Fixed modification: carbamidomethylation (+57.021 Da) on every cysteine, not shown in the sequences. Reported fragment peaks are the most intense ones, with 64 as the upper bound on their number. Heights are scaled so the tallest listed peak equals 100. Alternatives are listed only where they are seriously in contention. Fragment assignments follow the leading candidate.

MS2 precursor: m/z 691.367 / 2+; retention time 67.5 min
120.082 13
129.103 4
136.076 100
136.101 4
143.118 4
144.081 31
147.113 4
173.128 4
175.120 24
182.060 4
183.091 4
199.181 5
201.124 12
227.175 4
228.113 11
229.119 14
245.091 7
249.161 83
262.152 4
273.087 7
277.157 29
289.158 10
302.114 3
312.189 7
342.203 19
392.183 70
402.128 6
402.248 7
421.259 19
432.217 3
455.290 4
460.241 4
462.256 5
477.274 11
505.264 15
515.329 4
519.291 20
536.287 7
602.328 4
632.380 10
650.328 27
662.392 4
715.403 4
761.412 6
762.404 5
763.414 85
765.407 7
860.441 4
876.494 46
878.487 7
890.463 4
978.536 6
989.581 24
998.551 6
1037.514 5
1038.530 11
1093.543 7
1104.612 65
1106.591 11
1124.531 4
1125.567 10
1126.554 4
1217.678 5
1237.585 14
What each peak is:
mz,ion
175.12,y1
402.25,y3
515.33,y4
662.39,y5
978.54,y8
289.16,b2
1093.54,b9
120.08,immonium F
Interpretation: (+27.99)-FIDTSQFILNR
How sure: low, 40%
Other possibilities: something unlisted (low, 60%)
Measured neutral mass: 1380.719 Da

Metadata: Organism: Homo sapiens. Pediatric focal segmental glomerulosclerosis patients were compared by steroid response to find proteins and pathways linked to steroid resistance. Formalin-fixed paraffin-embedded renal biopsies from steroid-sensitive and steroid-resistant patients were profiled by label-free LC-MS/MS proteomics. Sample details: material: kidney biopsy, formalin-fixed paraffin-embedded; clinical group: focal segmental glomerulosclerosis (children). The digest was prepared with trypsin. Recorded with HCD fragmentation (instrument: Q Exactive HF).